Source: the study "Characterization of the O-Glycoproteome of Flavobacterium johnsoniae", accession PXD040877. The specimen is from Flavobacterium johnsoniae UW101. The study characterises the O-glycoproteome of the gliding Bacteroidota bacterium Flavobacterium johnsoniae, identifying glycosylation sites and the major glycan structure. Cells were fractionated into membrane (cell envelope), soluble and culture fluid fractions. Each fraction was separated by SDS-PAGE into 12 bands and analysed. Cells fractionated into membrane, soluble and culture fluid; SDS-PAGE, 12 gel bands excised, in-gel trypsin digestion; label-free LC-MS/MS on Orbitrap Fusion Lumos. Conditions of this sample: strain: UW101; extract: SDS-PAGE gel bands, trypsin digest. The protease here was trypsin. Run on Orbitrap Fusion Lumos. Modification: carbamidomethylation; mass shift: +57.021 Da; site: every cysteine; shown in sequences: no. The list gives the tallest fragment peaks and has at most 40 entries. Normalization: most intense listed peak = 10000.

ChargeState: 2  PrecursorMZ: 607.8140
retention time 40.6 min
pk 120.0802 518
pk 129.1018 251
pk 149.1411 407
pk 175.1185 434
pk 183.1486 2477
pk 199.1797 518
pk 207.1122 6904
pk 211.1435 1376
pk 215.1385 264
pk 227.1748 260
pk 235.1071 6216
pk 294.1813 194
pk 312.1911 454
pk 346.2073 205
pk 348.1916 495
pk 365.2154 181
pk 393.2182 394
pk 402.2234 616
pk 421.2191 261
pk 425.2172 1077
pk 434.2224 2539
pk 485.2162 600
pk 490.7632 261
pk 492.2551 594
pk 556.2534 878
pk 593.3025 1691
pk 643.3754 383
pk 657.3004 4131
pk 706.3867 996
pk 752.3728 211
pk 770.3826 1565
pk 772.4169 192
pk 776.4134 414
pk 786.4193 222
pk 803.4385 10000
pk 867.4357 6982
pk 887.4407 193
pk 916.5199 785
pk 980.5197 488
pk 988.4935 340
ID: SFLPLTAYM[+15.9949]R - secure, 99%
Modifications: oxidation on M9 | Molecular formula: C56H87N13O15S | Calculated mass: 1213.6165 Da | Mass error: -2.5 ppm | Share of listed intensity explained: 93% | Protein's organism: Flavobacterium johnsoniae
Annotation: 120.0802 imm(F), 175.1185 y1, 183.1486 internal LP-CO, 207.1122 a2, 211.1435 internal LP, 215.1385 internal LT, 235.1071 b2, 294.1813 internal PLT-H2O, 312.1911 internal PLT, 348.1916 b3, 402.2234 y7-CH4SO++, 421.2191 y3-CH4SO, 425.2172 y7-H2O++, 434.2224 y7++, 485.2162 y3, 490.7632 y8++, 492.2551 y4-CH4SO, 556.2534 y4, 593.3025 y5-CH4SO, 657.3004 y5, 706.3867 y6-CH4SO, 752.3728 y6-H2O, 770.3826 y6, 803.4385 y7-CH4SO, 867.4357 y7, 916.5199 y8-CH4SO, 980.5197 y8